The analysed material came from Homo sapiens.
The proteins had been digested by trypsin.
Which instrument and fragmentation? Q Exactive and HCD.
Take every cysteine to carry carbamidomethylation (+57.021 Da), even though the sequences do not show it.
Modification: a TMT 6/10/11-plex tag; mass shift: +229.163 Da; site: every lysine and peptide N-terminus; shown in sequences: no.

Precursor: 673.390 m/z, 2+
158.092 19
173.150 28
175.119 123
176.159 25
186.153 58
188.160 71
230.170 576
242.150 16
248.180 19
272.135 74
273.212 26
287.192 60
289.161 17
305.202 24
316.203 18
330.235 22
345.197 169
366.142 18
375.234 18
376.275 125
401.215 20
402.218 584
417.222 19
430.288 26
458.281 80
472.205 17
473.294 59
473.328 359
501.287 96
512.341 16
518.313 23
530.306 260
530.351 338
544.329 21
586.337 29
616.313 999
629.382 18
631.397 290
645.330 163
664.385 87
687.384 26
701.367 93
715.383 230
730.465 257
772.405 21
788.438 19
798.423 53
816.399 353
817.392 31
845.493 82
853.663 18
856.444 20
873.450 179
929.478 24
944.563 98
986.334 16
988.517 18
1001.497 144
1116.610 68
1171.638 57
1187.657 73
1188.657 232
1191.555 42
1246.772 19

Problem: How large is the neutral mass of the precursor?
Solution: 1344.765 Da, from (m/z − 1.00728) × 2.

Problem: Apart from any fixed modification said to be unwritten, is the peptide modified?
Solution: No modification to report.

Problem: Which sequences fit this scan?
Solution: GDVDVTGPK, probability 99%

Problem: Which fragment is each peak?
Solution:
| m/z | ion |
|---|---|
| 230.170 | intact tag |
| 287.192 | b(1) |
| 316.203 | y(4)++ |
| 376.275 | y(1) |
| 402.218 | b(2) |
| 473.294 | a(3) |
| 473.328 | y(2) |
| 501.287 | b(3) |
| 512.341 | y(3)-H2O |
| 530.351 | y(3) |
| 616.313 | b(4) |
| 631.397 | y(4) |
| 664.385 | parent-H2O++ |
| 687.384 | a(5) |
| 715.383 | b(5) |
| 730.465 | y(5) |
| 798.423 | b(6)-H2O |
| 845.493 | y(6) |
| 873.450 | b(7) |
| 944.563 | y(7) |
Probable second peptide in the scan: DLQDDIQNR [z=2] - y(1) 175.119, y(2) 289.161, y(3) 417.222, b(2) 458.281, y(4) 530.306, b(3) 586.337, y(5) 645.330, b(4) 701.367, b(5) 816.399, b(6) 929.478, y(8) 1001.497